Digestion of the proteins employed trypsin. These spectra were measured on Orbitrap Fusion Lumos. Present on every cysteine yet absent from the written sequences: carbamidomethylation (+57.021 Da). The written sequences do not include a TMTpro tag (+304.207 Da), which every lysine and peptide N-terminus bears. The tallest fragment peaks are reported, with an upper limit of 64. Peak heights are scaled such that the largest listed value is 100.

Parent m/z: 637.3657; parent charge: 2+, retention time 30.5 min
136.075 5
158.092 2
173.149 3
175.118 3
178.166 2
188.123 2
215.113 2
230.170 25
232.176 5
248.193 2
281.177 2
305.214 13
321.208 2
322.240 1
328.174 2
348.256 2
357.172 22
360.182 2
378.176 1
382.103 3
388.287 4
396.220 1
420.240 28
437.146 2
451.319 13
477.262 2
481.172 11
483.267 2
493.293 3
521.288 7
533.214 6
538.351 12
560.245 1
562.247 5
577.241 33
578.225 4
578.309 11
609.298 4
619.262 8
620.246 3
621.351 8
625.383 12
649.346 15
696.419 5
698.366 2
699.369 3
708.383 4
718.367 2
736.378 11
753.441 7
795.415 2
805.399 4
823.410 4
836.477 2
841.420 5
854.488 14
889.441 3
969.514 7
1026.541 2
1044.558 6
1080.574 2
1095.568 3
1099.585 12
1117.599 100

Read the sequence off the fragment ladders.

The uncharged mass of the precursor at m/z 637.3657 (2+) is 1272.717 Da.

For the y series, read from the C-terminus and start from water plus a proton (19.018):
y1 451.319: +432.301 = K(+304.21)
y2 538.351: +87.032 = S
y3 625.383: +87.032 = S
y4 696.419: +71.036 = A
y5 753.441: +57.022 = G
y6 854.488: +101.047 = T
From the last y ion to the intact peptide (MH+): 419.24 = D with the terminal +304.21

In the b series, reading runs from the N-terminus and begins at a proton (1.007):
b1 420.240: +419.233 = D with the terminal +304.21
b2 521.288: +101.048 = T
b3 578.309: +57.021 = G
b4 649.346: +71.037 = A
b5 736.378: +87.032 = S
b6 823.410: +87.032 = S
How far from the last b ion to MH+ minus water? 432.30 = K(+304.21)

The peptide in the match is DTGASSK, at 1272.717 Da by calculation.

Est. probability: 99%
What each peak is:
m/z 305.214: intact tag
m/z 420.240: b(1)
m/z 451.319: y(1)
m/z 493.293: a(2)
m/z 521.288: b(2)
m/z 538.351: y(2)
m/z 578.309: b(3)
m/z 621.351: a(4)
m/z 625.383: y(3)
m/z 649.346: b(4)
m/z 696.419: y(4)
m/z 708.383: a(5)
m/z 718.367: b(5)-H2O
m/z 736.378: b(5)
m/z 753.441: y(5)
m/z 795.415: a(6)
m/z 805.399: b(6)-H2O
m/z 823.410: b(6)
m/z 836.477: y(6)-H2O
m/z 854.488: y(6)